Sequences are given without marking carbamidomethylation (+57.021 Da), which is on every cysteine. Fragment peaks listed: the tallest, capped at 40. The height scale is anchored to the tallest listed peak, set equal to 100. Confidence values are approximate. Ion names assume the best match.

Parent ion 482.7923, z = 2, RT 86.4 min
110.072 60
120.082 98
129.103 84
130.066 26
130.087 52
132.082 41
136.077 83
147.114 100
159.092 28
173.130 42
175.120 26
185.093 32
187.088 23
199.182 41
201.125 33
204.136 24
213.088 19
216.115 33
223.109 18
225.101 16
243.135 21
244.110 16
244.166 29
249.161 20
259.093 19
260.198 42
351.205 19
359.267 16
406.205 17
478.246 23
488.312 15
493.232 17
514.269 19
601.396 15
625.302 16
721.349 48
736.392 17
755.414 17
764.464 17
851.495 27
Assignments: y1 +K = 147.114 | y2 +L = 260.198 | y3 +V = 359.267 | y4 +E = 488.312 | y5 +I = 601.396 | y6 +Y = 764.464 | y7 +S = 851.495 | b2 +LS = 201.125 | y1-H2O = 129.103 | y1-NH3 = 130.087 | a2 = 173.130 | int. SYIE = 493.232 | Imm-Y = 136.077
Plausible peptides:
- LSYIEVLK | confident, 99%
Modifications: none
Molecular formula: C46H77N9O13
Cleavages seen: 7 of 7
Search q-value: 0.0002
Order taken from the database: none

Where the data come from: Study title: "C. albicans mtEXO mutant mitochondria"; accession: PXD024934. The sample originates from Candida albicans. Experimental condition: material: isolated mitochondria; extract: FASP trypsin digest. Proteins were cut into peptides with trypsin. The peptide ions were fragmented by HCD; the mass spectrometer was LTQ Orbitrap Elite.